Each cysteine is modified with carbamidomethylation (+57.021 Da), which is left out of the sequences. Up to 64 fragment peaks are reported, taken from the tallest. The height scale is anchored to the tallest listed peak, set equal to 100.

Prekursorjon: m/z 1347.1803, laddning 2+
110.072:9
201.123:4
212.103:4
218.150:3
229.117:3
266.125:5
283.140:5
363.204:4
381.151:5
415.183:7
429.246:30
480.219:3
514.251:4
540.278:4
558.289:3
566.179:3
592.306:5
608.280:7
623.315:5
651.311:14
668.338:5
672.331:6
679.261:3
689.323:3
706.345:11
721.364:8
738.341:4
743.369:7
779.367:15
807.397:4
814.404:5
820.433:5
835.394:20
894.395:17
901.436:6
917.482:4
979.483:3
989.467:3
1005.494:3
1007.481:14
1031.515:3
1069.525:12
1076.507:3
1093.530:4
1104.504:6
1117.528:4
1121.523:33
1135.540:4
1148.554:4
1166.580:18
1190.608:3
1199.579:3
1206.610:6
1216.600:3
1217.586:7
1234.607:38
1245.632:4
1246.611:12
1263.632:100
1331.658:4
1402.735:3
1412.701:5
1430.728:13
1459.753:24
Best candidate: DLADVHQDLNIPVPPPASAANEPNAK - 99%
Modified residues: none
Formula: C117H185N33O40
Intensity explained: 81%
Cleavages seen: 20 of 25
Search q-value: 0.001
Ions assigned: y13 (1263.632) | b11 (1234.607) | b10 (1121.523) | y4 (429.246) | y15 (1459.753) | y12 (1166.580) | b8 (894.395) | b7 (779.367) | b6 (651.311) | b9 (1007.481) | b13 (1430.728) | y13-NH3 (1246.611) | y11 (1069.525) | Imm-H (110.072) | b11-NH3 (1217.586) | y7 (743.369) | b4 (415.183) | b10-NH3 (1104.504) | y9 (901.436) | y6 (672.331) | a11 (1206.610) | int HQD (381.151) | int HQ (266.125) | y13-H2O^2 (623.315) | y8 (814.404) | int PNA (283.140) | int PN (212.103) | b12 (1331.658) | a10 (1093.530) | y13-H2O (1245.632) | b5 (514.251) | int PPPA (363.204) | y5-H2O (540.278) | a2 (201.123) | b11-H2O (1216.600) | a9 (979.483) | y2 (218.150) | int DVHQ (480.219) | b2 (229.117) | b9-H2O (989.467) | a13 (1402.735) | y5 (558.289)

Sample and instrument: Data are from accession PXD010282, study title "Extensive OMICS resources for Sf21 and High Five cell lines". Species in the dataset: Spodoptera frugiperda and Trichoplusia ni. enzyme=trypsin. Peaks come from MaxQuant's processed lists, in which most multiply charged fragments are given as 1+.